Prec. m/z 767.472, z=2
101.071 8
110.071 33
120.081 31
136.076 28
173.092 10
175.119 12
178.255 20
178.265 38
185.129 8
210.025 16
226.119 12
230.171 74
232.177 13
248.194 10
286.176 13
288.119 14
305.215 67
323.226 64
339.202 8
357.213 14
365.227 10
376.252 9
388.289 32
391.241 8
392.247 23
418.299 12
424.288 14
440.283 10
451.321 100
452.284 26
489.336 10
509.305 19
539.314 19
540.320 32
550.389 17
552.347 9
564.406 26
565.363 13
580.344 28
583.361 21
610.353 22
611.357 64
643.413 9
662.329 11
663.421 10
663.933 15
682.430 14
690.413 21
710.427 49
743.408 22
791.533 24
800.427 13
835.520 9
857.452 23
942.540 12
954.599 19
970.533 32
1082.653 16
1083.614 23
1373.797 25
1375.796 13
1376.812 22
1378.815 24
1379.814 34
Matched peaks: {"y_1 +K(+304.21)": 451.321, "y_2 +L": 564.406, "y_5 +GGL": 791.533, "y_6 +Y": 954.599, "y_8 +GA": 1082.653, "b_1 +(+304.21)-F": 452.284, "b_2 +G": 509.305, "b_3 +A": 580.344, "b_4 +Y": 743.408, "b_5 +G": 800.427, "b_6 +G": 857.452, "b_7 +L": 970.533, "b_8 +L": 1083.614, "a_1": 424.288, "a_3": 552.347, "a_7": 942.540, "immonium F": 120.081, "immonium Y": 136.076, "whole tag": 305.215}
Candidates, best first:
  (+304.21)-FGAYGGLLK(+304.21) 99%
Modifications: a TMTpro tag on the N-terminus and a TMTpro tag on K9; Explained intensity: 36%; Cleavages seen: 8 of 8; Precursor neutral mass: 1532.929 Da; Residues whose order the peaks leave open: none

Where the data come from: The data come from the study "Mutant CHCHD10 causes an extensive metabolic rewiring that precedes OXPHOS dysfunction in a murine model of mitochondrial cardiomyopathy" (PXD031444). This sample is of Mus musculus origin. The sample: material: heart. Peptides were produced with trypsin as the protease. The instrument in this experiment was Orbitrap Fusion Lumos; ions were fragmented by HCD.